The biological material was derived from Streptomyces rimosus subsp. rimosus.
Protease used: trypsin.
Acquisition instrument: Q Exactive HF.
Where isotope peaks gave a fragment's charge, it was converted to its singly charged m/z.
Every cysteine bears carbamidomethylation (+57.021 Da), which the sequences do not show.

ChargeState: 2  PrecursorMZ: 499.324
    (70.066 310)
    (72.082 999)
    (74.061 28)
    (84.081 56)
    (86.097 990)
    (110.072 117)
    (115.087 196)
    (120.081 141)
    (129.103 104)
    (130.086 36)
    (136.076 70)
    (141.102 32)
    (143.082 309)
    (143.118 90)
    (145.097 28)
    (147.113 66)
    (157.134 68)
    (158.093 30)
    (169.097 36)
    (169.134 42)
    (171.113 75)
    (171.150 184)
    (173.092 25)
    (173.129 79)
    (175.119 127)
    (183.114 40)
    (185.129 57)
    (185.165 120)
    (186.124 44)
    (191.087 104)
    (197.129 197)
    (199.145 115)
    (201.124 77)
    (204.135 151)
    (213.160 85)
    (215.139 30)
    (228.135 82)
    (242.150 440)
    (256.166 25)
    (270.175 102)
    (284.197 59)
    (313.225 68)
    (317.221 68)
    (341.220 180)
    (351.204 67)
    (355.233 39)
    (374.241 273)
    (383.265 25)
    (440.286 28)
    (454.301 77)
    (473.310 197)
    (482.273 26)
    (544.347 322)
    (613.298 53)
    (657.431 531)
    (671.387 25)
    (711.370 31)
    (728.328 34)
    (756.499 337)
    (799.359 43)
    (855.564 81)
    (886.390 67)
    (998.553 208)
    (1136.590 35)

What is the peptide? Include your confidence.
AAVVLAVGLGK (confidence 99%)

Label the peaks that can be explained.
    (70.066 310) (?)
    (72.082 999) (V immonium)
    (74.061 28) (?)
    (84.081 56) (K-NH3 immonium)
    (86.097 990) (L/I immonium)
    (110.072 117) (?)
    (115.087 196) (a2)
    (120.081 141) (?)
    (129.103 104) (y1-H2O)
    (130.086 36) (y1-NH3)
    (136.076 70) (?)
    (141.102 32) (?)
    (143.082 309) (b2)
    (143.118 90) (int(AV-CO))
    (145.097 28) (?)
    (147.113 66) (y1)
    (157.134 68) (int(LA-CO))
    (158.093 30) (?)
    (169.097 36) (?)
    (169.134 42) (?)
    (171.113 75) (int(AV))
    (171.150 184) (int(VV-CO))
    (173.092 25) (?)
    (173.129 79) (?)
    (175.119 127) (?)
    (183.114 40) (?)
    (185.129 57) (int(LA))
    (185.165 120) (int(VL-CO))
    (186.124 44) (y2-H2O)
    (191.087 104) (?)
    (197.129 197) (?)
    (199.145 115) (int(VV))
    (201.124 77) (?)
    (204.135 151) (y2)
    (213.160 85) (int(VL))
    (215.139 30) (?)
    (228.135 82) (int(AVG))
    (242.150 440) (b3)
    (256.166 25) (?)
    (270.175 102) (?)
    (284.197 59) (int(VLA))
    (313.225 68) (a4)
    (317.221 68) (y3)
    (341.220 180) (b4)
    (351.204 67) (?)
    (355.233 39) (?)
    (374.241 273) (y4)
    (383.265 25) (int(AVVL))
    (440.286 28) (?)
    (454.301 77) (b5)
    (473.310 197) (y5)
    (482.273 26) (?)
    (544.347 322) (y6)
    (613.298 53) (?)
    (657.431 531) (y7)
    (671.387 25) (?)
    (711.370 31) (?)
    (728.328 34) (?)
    (756.499 337) (y8)
    (799.359 43) (?)
    (855.564 81) (y9)
    (886.390 67) (?)
    (998.553 208) (?)
    (1136.590 35) (?)

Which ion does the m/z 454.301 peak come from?
m/z: 454.301 | Ion: b5 | Description: the first 5 residues (AAVVL), charge 1+

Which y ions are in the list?
y1, y2, y3, y4, y5, y6, y7, y8 and y9.

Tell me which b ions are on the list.
b2, b3, b4 and b5.